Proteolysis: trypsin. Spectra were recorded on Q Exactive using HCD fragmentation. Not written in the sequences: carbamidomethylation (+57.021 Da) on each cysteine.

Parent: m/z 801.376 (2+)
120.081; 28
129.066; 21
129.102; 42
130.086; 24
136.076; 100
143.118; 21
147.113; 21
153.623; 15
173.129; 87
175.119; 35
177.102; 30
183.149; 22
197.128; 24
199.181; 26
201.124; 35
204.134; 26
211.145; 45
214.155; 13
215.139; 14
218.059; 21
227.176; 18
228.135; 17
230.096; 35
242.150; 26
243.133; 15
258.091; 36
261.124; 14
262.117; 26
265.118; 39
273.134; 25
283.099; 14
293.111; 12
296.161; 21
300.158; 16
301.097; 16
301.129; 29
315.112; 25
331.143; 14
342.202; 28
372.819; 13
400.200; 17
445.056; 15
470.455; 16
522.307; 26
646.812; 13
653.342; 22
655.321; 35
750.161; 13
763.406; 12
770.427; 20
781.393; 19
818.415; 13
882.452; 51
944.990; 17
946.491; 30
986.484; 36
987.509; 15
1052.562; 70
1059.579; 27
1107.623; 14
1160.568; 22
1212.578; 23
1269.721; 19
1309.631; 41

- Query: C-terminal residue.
  It is arginine (R).

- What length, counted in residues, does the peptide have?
  13 residues long.

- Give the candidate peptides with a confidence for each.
  YEPCGLTQMYALR (prob. 99%)

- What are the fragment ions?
  Imm-Y (136.08), y1 (175.12), a2 (265.12), b2 (293.11), internal PCG (315.11), internal CGL (331.14), y4 (522.31), y11-17^2+ (646.81), y5 (653.34), y11^2+ (655.32), y6 (781.39), y7 (882.45), y9 (1052.56), y10 (1212.58), y11 (1309.63)

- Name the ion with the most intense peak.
  The ion observed at m/z 136.076 is Imm-Y. It represents the immonium ion of tyrosine.